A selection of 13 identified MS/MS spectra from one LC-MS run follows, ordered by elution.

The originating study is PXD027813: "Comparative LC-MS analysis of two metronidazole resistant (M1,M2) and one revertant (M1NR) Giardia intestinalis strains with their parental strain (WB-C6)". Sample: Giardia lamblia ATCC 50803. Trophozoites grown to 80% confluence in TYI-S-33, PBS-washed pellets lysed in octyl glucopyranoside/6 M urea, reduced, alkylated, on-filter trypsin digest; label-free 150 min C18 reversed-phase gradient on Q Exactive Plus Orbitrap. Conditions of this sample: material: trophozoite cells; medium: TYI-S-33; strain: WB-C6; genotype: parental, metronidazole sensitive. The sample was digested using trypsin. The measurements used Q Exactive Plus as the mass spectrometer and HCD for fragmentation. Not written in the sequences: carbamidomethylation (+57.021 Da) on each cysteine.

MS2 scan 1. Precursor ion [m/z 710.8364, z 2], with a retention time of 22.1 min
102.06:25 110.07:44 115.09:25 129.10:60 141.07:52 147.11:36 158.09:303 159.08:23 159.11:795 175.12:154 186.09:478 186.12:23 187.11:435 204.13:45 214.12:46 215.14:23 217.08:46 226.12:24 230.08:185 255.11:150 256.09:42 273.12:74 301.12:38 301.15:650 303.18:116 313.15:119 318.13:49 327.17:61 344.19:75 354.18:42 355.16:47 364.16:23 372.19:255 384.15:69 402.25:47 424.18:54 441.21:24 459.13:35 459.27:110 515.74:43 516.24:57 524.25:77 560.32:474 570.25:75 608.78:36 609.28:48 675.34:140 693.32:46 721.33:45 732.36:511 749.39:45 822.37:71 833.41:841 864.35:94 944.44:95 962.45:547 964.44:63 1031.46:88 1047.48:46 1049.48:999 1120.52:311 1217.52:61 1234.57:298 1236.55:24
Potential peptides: {"SVNASETGDTGVQR": "99%"}
Formula: C55H93N19O25; Calculated monoisotopic mass: 1419.6590 Da; Share of listed intensity explained: 85%; Protein match: 26S protease regulatory subunit 7 (GL50803_0086683, A8BEY6)
What each peak is:
y1	175.12
y2	303.18
y3	402.25
y4	459.27
y5	560.32
y6	675.34
y7	732.36
y8	833.41
y9	962.45
y10	1049.48
y11	1120.52
y12	1234.57
b2	187.11
b3	301.15
b4	372.19
y1-17	158.09
y9-18	944.44
y10-18	1031.46
y10-18^2	516.24
y12-18^2	608.78
b4-18	354.18
b4-17	355.16
b5-18	441.21
b6-18	570.25
a2	159.11
a4	344.19
int. AS-18	141.07
int. AS	159.08
int. NA	186.09
int. VN-28	186.12
int. VN	214.12
int. SE	217.08
int. NAS-18	255.11
int. NAS	273.12
int. SET	318.13
imm E	102.06
y12-18^2 isotope	609.28

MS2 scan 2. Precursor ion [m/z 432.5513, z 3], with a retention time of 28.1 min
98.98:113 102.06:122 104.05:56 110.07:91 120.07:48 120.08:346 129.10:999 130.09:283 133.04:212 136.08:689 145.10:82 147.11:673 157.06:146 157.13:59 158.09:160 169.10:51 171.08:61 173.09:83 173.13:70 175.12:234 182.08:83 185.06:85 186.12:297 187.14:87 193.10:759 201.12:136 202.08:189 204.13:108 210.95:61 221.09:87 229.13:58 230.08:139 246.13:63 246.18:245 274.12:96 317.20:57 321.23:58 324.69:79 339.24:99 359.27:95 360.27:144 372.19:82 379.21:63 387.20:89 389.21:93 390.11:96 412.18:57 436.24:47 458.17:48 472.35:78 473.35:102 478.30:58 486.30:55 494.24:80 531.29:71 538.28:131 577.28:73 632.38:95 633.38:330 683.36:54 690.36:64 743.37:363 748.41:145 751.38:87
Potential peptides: {"GYFGKPDAAAGNK": "98%"}
Formula: C58H86N16O18; Calculated monoisotopic mass: 1294.6306 Da; Share of listed intensity explained: 46%; Protein match: VSP with INR (GL50803_0014586, A0A644F893)
What each peak is:
y1	147.11
y4	389.21
y6	531.29
y8	743.37
y8^2	372.19
y9^2	436.24
y11^2	538.28
b2	221.09
y1-18	129.10
y1-17	130.09
a2	193.10
imm F	120.08
imm Y	136.08

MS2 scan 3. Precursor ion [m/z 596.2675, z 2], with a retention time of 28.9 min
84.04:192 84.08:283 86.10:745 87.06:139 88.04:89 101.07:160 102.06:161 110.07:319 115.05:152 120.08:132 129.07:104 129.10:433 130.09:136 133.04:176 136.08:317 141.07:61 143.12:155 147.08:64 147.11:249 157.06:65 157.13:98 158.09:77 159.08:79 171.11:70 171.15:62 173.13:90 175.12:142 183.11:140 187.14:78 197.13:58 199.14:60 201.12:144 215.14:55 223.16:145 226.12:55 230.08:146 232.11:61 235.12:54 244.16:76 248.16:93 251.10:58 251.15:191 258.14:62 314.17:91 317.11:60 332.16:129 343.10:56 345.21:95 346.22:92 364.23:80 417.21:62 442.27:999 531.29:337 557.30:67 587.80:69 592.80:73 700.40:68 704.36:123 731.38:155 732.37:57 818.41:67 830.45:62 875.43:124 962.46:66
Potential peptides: {"GGDSGNFDPPTK": "99%"}
Formula: C50H74N14O20; Calculated monoisotopic mass: 1190.5204 Da; Share of listed intensity explained: 38%; Protein match: Uncharacterized protein (GL50803_0017536, A8B7S2)
What each peak is:
y1	147.11
y2	248.16
y3	345.21
y4	442.27
y5	557.30
y6	704.36
y7	818.41
y8	875.43
y9	962.46
b2	115.05
b3	230.08
b4	317.11
y1-18	129.10
y1-17	130.09
a2	87.06
imm K-17	84.08
imm D	88.04
imm F	120.08

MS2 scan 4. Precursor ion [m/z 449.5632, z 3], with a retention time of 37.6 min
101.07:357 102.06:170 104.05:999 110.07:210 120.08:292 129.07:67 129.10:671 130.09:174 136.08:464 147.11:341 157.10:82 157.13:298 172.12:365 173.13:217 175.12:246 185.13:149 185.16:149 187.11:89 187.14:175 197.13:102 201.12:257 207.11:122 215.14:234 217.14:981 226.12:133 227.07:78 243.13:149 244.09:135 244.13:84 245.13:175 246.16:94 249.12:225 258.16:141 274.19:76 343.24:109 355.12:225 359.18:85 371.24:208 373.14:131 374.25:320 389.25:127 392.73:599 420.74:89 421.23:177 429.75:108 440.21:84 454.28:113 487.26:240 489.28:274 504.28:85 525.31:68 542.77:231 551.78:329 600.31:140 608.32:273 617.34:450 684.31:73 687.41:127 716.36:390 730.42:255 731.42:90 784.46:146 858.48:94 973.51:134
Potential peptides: {"MLEDQLQDARK": "99%"}
Formula: C55H95N17O20S; Calculated monoisotopic mass: 1345.6660 Da; Share of listed intensity explained: 55%
What each peak is:
y1	147.11
y3	374.25
y4	489.28
y5	617.34
y6	730.42
y7	858.48
y7^2	429.75
y8	973.51
y8^2	487.26
y9^2	551.78
y10^2	608.32
b2	245.13
y1-18	129.10
y1-17	130.09
y5-17	600.31
y7-18^2	420.74
y7-17^2	421.23
y9-18^2	542.77
a2	217.14
int. LE-28	215.14
int. LE	243.13
int. DQ	244.09
int. EDQ-18	355.12
int. EDQ	373.14
imm Q	101.07
imm E	102.06
imm M	104.05

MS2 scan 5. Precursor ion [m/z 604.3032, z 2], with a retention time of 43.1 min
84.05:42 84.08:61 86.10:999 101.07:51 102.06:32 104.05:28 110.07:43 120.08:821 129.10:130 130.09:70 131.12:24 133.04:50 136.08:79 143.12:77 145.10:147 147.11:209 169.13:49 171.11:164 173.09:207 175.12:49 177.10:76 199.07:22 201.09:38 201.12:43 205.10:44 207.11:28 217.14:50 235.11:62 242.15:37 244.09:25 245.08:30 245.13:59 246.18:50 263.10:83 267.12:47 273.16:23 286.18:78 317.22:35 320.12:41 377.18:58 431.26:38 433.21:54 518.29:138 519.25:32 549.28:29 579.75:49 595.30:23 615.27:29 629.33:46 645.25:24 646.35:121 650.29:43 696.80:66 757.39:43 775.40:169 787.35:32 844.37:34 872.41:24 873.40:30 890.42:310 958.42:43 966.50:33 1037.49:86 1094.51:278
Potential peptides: {"LGFDEQSNAVK": "99%"}
Formula: C52H82N14O19; Calculated monoisotopic mass: 1206.5881 Da; Share of listed intensity explained: 74%; Protein match: La ribonucleoprotein (GL50803_009803, A8BQV2)
What each peak is:
y1	147.11
y2	246.18
y3	317.22
y4	431.26
y5	518.29
y6	646.35
y7	775.40
y8	890.42
y9	1037.49
y9^2	519.25
y10	1094.51
b2	171.11
b4	433.21
y1-18	129.10
y1-17	130.09
y6-17	629.33
y7-18	757.39
y8-18	872.41
y8-17	873.40
a2	143.12
precursor-18^2	595.30
int. GF-28	177.10
int. GF	205.10
int. FD-28	235.11
int. DE	245.08
int. FD	263.10
int. GFD	320.12
imm E-18	84.05
imm K-17	84.08
imm L/I	86.10
imm Q	101.07
imm E	102.06
imm F	120.08

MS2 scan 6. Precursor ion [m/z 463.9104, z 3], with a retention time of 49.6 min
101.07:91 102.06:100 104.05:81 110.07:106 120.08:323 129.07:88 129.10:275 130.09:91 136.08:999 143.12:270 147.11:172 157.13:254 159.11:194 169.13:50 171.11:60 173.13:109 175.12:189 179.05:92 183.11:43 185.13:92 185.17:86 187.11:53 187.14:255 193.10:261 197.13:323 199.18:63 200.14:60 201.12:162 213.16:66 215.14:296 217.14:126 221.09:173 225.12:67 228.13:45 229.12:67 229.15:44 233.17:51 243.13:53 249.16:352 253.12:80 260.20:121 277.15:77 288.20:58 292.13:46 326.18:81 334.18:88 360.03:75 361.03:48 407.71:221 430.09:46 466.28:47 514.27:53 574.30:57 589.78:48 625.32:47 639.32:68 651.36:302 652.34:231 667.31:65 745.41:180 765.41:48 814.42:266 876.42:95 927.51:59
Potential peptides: {"EIGYLYGQYKR": "99%"}
Formula: C65H96N16O18; Calculated monoisotopic mass: 1388.7089 Da; Share of listed intensity explained: 33%
What each peak is:
y1	175.12
y3	466.28
y5	651.36
y5^2	326.18
y6	814.42
y6^2	407.71
y7	927.51
y9^2	574.30
b2	243.13
b2-18	225.12
a1	102.06
a2	215.14
int. IGY	334.18
imm Q	101.07
imm Y	136.08

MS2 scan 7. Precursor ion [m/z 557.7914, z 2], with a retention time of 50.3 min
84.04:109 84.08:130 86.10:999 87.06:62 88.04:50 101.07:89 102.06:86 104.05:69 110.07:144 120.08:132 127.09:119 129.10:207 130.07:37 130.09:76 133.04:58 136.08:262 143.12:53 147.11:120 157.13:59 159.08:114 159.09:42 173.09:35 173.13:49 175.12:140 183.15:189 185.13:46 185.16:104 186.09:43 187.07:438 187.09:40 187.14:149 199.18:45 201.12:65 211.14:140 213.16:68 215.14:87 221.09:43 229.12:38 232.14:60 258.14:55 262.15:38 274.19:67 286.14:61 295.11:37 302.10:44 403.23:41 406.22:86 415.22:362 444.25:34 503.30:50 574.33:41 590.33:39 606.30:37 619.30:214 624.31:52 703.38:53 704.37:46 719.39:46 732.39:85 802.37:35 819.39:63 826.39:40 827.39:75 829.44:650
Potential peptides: {"DAVPLTDEVR": "99%"}
Formula: C47H79N13O18; Calculated monoisotopic mass: 1113.5666 Da; Share of listed intensity explained: 59%; Protein match: Uncharacterized protein (GL50803_0015573, A0A644F446)
What each peak is:
y1	175.12
y2	274.19
y3	403.23
y5	619.30
y6	732.39
y7	829.44
y7^2	415.22
b2	187.07
b3	286.14
y7-18^2	406.22
a1	88.04
a2	159.08
a3	258.14
int. PL-28	183.15
int. LT-28	187.14
int. EV-28	201.12
int. PL	211.14
int. LT	215.14
int. EV	229.12
imm E-18	84.04
imm L/I	86.10
imm E	102.06

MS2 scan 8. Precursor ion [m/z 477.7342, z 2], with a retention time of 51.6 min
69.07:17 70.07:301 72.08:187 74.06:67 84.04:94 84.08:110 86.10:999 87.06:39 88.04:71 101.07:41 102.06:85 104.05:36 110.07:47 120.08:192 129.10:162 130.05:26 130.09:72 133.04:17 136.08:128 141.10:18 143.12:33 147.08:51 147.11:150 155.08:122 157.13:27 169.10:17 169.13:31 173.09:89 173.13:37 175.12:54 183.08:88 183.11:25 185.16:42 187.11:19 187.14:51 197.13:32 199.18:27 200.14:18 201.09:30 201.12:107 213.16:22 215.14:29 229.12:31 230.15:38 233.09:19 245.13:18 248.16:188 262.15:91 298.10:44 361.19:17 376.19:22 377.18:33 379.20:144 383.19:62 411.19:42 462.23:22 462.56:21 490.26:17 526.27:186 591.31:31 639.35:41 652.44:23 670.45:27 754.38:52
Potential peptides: {"EADLFMTK": "99%"}
Formula: C42H67N9O14S; Calculated monoisotopic mass: 953.4528 Da; Share of listed intensity explained: 64%; Protein match: Chaperone protein DnaJ subfamily A (GL50803_009808, A8BQU9)
What each peak is:
y1	147.11
y2	248.16
y3	379.20
y4	526.27
y5	639.35
y6	754.38
b2	201.09
y1-18	129.10
y1-17	130.09
y2-18	230.15
y3-18	361.19
b2-18	183.08
b3-18	298.10
b4-18	411.19
a1	102.06
a2	173.09
int. DL-28	201.12
int. DL	229.12
int. MT	233.09
int. DLF	376.19
imm T	74.06
imm E-18	84.04
imm K-17	84.08
imm L/I	86.10
imm D	88.04
imm M	104.05
imm F	120.08

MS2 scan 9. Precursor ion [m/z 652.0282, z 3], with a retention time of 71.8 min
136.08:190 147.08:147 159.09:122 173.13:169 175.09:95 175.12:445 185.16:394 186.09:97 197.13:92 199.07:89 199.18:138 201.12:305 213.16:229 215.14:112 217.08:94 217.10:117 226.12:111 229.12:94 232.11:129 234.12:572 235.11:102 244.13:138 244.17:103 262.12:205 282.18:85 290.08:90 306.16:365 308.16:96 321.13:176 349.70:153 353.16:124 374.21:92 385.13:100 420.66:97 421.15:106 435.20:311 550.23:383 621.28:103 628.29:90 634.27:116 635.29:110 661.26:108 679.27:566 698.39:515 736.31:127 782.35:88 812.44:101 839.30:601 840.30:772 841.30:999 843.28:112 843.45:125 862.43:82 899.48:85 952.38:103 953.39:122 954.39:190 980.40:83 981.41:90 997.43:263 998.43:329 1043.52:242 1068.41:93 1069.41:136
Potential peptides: {"LVSITVGQIGSSNPNLAQR": "90%"}
Formula: C83H144N26O28; Calculated monoisotopic mass: 1953.0643 Da; Share of listed intensity explained: 18%; Protein match: RNA helicase (GL50803_0015048, A8BQW1)
What each peak is:
y1	175.12
y3	374.21
y6	698.39
y6^2	349.70
y7	812.44
y8	899.48
y10	1043.52
b2	213.16
b3-18	282.18
a2	185.16

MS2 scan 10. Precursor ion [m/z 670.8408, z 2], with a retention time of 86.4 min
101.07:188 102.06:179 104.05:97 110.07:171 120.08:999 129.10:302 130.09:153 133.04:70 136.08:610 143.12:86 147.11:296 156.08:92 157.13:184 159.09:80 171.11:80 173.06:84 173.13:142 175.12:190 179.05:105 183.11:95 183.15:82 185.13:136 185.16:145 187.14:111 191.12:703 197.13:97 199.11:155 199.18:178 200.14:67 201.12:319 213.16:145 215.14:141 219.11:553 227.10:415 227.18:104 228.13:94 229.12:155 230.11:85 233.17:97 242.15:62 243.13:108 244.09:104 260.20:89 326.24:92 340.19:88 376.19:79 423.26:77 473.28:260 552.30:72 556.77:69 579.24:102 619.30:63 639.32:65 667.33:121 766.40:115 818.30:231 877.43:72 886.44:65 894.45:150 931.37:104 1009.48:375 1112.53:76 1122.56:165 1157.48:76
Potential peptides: {"AFIDQVDEYIK": "99%"}
Formula: C62H93N13O20; Calculated monoisotopic mass: 1339.6660 Da; Share of listed intensity explained: 56%; Protein match: Uncharacterized protein (GL50803_0087039, A8BWL4)
What each peak is:
y1	147.11
y2	260.20
y3	423.26
y4	552.30
y5	667.33
y6	766.40
y7	894.45
y8	1009.48
y9	1122.56
b2	219.11
y1-18	129.10
y1-17	130.09
y7-17	877.43
a2	191.12
int. QV-28	200.14
int. ID-28	201.12
int. QV	228.13
int. ID	229.12
int. DQ	244.09
int. FID	376.19
imm Q	101.07
imm E	102.06
imm F	120.08
imm Y	136.08

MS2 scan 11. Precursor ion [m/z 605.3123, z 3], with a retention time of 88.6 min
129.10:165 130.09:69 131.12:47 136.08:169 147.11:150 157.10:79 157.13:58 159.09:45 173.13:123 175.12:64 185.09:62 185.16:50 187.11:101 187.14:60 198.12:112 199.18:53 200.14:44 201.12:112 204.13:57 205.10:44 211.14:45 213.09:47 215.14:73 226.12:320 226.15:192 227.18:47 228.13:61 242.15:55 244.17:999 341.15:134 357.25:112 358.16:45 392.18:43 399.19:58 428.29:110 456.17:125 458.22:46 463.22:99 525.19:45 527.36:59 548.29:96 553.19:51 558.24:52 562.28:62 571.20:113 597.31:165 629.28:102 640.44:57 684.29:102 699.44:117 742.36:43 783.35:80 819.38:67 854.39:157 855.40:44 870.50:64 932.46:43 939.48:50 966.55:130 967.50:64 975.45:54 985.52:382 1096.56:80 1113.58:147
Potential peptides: {"TENLLPDVIEQVGSDGK": "90%"}
Formula: C77H128N20O30; Calculated monoisotopic mass: 1812.9105 Da; Share of listed intensity explained: 14%; Protein match: DNA-dependent ATPase (GL50803_008228, A8B6Q2)
What each peak is:
y1	147.11
y2	204.13
y5	463.22
y6	562.28
y8	819.38
y9	932.46
b4	458.22
y1-18	129.10
y1-17	130.09
y2-17	187.11
b2-18	213.09

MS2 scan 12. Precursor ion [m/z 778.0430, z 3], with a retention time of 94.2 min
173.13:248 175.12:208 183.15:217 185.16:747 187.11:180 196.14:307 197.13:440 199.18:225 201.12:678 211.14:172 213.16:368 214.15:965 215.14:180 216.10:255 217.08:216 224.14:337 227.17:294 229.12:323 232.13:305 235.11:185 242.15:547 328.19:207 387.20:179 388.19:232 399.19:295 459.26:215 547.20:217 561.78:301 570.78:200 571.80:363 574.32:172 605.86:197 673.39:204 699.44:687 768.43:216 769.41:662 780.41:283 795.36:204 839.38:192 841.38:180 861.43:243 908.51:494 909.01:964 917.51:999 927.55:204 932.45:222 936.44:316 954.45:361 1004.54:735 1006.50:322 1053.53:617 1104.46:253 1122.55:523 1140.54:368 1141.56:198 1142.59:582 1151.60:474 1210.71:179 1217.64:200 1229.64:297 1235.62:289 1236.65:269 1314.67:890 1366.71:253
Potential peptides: {"TDAELHSSLVSLLSENTDSTVN": "90%"}
Formula: C96H158N26O41; Calculated monoisotopic mass: 2331.1078 Da; Share of listed intensity explained: 17%; Protein match: Ankyrin repeat protein 1 (GL50803_0040016, A0A644F5X2)
What each peak is:
y2	232.13
b2	217.08
b8	841.38
b9	954.45
b10	1053.53
b11	1140.54
b11^2	570.78
b13	1366.71
b9-18	936.44
b11-18	1122.55
b11-18^2	561.78
b12-18	1235.62

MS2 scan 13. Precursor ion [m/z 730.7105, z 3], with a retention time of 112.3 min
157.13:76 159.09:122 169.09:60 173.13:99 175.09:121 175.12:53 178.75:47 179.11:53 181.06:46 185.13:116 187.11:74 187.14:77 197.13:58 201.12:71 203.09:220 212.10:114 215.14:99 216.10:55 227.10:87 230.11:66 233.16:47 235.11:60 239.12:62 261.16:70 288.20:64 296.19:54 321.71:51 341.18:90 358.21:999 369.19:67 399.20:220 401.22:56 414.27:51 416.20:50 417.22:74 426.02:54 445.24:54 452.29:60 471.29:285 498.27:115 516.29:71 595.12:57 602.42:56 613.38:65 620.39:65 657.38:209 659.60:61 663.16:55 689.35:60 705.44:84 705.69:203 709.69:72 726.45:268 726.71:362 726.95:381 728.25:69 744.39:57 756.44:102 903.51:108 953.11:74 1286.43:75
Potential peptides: {"AMLTVLDPESTEFVWLPNK": "99%"}
Formula: C101H156N22O30S; Calculated monoisotopic mass: 2189.1078 Da; Share of listed intensity explained: 51%; Protein match: L-serine dehydratase (GL50803_0024662, A8BBC6)
What each peak is:
y2	261.16
y3	358.21
y4	471.29
y5	657.38
y6	756.44
y7	903.51
b2	203.09
b4	417.22
b5	516.29
b7	744.39
y3-17	341.18
b4-18	399.20
b5-18	498.27
a2	175.09
int. TV-28	173.13
int. LT-28	187.14
int. LT-18	197.13
int. TV	201.12
int. PN	212.10
int. LT	215.14
int. PE	227.10
imm W	159.09